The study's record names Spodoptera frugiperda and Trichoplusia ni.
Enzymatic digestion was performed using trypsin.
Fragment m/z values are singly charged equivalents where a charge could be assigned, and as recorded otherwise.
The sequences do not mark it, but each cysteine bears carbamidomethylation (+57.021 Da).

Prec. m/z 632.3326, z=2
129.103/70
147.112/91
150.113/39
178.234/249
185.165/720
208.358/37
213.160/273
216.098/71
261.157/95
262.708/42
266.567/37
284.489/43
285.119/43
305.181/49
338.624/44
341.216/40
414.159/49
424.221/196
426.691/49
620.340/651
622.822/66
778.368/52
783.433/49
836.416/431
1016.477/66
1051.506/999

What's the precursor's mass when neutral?
1262.651 Da, where the mass equals 2 times (m/z − 1.00728).

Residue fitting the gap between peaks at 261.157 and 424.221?
For a gap of 163.064, the match is tyrosine (Y), with residue mass 163.063.

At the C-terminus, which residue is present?
Lysine, K.

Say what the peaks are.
[(129.103, "y1-H2O"), (147.112, "y1"), (185.165, "a2"), (213.160, "b2"), (216.098, "int(SQ)"), (261.157, "y2"), (424.221, "y3"), (620.340, "y5"), (836.416, "y7"), (1051.506, "y9")]

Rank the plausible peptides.
- IVSQSEPVYNK [firm]

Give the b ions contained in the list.
b2.